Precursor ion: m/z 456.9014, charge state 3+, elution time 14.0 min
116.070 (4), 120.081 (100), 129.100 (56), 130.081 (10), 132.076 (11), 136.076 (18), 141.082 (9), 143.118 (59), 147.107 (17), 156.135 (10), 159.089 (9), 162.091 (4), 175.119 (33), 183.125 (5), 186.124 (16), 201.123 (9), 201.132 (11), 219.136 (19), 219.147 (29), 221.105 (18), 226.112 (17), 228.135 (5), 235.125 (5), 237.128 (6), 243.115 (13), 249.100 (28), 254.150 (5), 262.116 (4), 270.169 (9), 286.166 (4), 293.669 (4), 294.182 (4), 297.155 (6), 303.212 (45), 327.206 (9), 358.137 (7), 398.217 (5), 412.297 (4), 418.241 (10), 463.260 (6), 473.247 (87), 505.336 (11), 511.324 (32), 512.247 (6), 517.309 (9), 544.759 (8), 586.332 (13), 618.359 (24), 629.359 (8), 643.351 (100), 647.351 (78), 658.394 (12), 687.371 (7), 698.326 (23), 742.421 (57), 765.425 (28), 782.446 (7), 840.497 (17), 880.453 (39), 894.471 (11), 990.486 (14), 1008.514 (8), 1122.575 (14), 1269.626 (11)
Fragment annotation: 120.081 [imm F], 175.119 [y1], 219.147 [a2], 303.212 [y2], 358.137 [internal-NQD], 418.241 [y3], 517.309 [y4], 618.359 [y5], 765.425 [y6], 880.453 [y7], 990.486 [y8-H2O], 1008.514 [y8], 1269.626 [y10]
Assignment: VFNQDFTVDKR
Chance of being right: 99%
Molecular formula: C61H93N17O19
Matched intensity: 28%
Cleavages seen: 9 of 10
Observed mass: 1367.682 Da
Stretches of unproven order: F2-N3

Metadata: For digestion, trypsin was used.